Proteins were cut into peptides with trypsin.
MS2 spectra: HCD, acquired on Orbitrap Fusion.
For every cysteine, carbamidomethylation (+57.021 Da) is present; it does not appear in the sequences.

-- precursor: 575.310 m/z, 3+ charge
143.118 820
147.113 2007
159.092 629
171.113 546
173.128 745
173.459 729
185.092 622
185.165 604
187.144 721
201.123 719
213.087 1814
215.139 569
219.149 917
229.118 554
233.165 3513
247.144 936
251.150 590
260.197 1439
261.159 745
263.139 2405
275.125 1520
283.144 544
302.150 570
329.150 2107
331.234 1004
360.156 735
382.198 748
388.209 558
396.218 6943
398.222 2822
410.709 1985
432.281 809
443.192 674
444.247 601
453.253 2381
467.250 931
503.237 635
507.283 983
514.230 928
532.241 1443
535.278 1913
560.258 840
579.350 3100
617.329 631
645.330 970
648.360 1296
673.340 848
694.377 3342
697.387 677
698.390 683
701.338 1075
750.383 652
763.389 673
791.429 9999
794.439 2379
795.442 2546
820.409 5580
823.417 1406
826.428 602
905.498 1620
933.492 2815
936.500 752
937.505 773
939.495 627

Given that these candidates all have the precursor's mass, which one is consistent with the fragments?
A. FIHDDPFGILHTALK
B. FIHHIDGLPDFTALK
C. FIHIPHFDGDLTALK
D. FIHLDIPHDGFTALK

B
Count the b and y ions that match: 6 for A, 18 for B, 6 for C and 7 for D.

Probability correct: 99%
Marked peaks: 143.118 (int GL-28) | 147.113 (y1) | 171.113 (int GL) | 185.092 (int PD-28) | 201.123 (int ID-28) | 213.087 (int PD) | 229.118 (int ID) | 233.165 (a2) | 251.150 (int IH) | 260.197 (y2) | 261.159 (b2) | 275.125 (int HH) | 331.234 (y3) | 360.156 (int PDF) | 382.198 (b6^2+) | 388.209 (int IHH) | 396.218 (y7^2+) | 398.222 (b3) | 410.709 (b7^2+) | 432.281 (y4) | 444.247 (y8-17^2+) | 467.250 (b8^2+) | 503.237 (int HHID) | 507.283 (a4) | 532.241 (int PDFTA) | 535.278 (b4) | 579.350 (y5) | 648.360 (b5) | 694.377 (y6) | 763.389 (b6) | 791.429 (y7) | 820.409 (b7) | 905.498 (a8) | 933.492 (b8)